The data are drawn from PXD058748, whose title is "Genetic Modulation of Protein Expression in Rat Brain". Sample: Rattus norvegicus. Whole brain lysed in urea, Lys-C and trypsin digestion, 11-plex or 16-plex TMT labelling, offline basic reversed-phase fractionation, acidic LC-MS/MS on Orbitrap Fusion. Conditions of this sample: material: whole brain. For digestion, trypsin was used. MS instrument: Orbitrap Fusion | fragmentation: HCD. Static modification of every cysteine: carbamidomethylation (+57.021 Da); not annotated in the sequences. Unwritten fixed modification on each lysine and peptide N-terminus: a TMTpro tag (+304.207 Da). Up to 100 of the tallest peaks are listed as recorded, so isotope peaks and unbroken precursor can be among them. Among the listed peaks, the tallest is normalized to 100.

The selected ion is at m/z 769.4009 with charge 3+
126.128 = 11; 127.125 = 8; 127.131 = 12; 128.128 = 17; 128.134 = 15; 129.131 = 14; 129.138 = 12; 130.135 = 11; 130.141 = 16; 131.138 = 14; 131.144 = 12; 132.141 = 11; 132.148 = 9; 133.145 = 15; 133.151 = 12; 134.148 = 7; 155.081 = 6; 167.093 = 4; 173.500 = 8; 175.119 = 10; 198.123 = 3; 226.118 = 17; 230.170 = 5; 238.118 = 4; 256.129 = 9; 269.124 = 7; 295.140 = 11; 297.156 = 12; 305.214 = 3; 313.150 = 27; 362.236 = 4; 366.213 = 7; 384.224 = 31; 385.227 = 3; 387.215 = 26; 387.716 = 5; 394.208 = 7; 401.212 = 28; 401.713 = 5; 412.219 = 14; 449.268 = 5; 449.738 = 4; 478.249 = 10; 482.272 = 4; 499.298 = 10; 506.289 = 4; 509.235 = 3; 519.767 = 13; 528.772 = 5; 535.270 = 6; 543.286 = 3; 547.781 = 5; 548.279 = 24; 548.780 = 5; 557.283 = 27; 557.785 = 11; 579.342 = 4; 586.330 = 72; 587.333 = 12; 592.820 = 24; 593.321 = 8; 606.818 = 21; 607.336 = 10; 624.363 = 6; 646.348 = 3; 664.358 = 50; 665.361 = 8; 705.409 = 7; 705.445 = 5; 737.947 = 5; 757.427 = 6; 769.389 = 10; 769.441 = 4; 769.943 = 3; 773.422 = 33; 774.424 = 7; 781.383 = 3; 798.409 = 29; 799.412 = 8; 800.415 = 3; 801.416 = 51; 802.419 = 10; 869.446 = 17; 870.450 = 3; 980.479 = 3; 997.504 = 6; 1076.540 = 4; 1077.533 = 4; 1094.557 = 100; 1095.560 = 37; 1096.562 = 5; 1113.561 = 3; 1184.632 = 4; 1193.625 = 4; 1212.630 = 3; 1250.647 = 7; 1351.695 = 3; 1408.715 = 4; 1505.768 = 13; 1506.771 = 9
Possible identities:
- GSGTGHPGTGVPQAPDSPAGVR (99%)
Monoisotopic mass: 2305.1736 Da
Error: +3.2 ppm
Share of listed intensity explained: 84%
Cleavages seen: 17 of 21
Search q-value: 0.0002
Residues whose order the peaks leave open: P15-D16, P18-V21
Fragment annotation:
reporter 126.13
reporter 127.13
reporter 127.13
reporter 128.13
reporter 128.13
reporter 129.13
reporter 129.14
reporter 130.14
reporter 130.14
reporter 131.14
reporter 131.14
reporter 132.14
reporter 132.15
reporter 133.15
reporter 133.15
reporter 134.15
internal PG 155.08
y1 175.12
internal PQ-CO 198.12
internal PQ 226.12
internal PGT-H2O 238.12
internal PGT 256.13
internal PQA 297.16
whole tag 305.21
internal PGTG 313.15
b1 362.24
internal PQAP 394.21
b6 2+ 401.21
b6 2+ isotope 401.71
internal PGTGV 412.22
b2 449.27
b7 2+ 449.74
b8 2+ 478.25
y5-NH3 482.27
y5 499.30
b3 506.29
internal PQAPD 509.24
b9-H2O 2+ 519.77
b9 2+ 528.77
y11 2+ 547.78
b10-H2O 2+ 548.28
b10-H2O 2+ isotope 548.78
b10 2+ 557.28
b10 2+ isotope 557.79
a4 579.34
y6 586.33
y6 isotope 587.33
b11 2+ 606.82
b4 607.34
b5-H2O 646.35
b5 664.36
b5 isotope 665.36
a6 773.42
a6 isotope 774.42
y8-NH3 781.38
y8 798.41
y8 isotope 799.41
y8 2nd isotope 800.42
b6 801.42
b6 isotope 802.42
y9 869.45
y9 isotope 870.45
y10-NH3 980.48
y10 997.50
y11-H2O 1076.54
y11-NH3 1077.53
y11 1094.56
y11 isotope 1095.56
y11 2nd isotope 1096.56
b10 1113.56
a11 1184.63
y12 1193.63
b11 1212.63
y13 1250.65
y14 1351.70
y15 1408.72
y16 1505.77
y16 isotope 1506.77